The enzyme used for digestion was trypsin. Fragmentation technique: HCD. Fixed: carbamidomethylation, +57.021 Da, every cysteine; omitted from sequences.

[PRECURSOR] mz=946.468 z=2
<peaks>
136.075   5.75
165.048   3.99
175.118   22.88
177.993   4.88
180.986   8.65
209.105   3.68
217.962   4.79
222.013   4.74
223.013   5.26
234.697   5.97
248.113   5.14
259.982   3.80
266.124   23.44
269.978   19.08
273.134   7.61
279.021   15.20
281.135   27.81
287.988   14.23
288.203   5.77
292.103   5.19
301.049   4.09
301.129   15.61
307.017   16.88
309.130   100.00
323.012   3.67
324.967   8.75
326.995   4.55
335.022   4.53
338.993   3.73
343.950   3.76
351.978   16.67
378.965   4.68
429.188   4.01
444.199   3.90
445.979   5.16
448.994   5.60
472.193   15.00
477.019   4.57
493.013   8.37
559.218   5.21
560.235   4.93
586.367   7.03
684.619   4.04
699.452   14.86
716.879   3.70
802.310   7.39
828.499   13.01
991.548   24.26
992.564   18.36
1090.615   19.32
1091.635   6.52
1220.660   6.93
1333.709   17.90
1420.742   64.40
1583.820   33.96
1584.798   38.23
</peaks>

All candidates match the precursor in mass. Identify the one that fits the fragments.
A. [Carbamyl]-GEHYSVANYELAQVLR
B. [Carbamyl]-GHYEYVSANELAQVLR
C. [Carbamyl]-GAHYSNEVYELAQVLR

[Carbamyl]-GAHYSNEVYELAQVLR, labeled C. Matching the b and y ions to the spectrum gives 6 for A, 5 for B and 14 for C.

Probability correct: 0.99
Identified fragments:
175.118 y1+
288.203 y2+
586.367 y5+
699.452 y6+
828.499 y7+
991.548 y8+
1090.615 y9+
1333.709 y11+
1420.742 y12+
1583.820 y13+
309.130 b3+
472.193 b4+
559.218 b5+
802.310 b7+
281.135 a3+
444.199 a4+
209.105 internal AH
273.134 internal HY-CO
301.129 internal HY
136.075 Imm-Y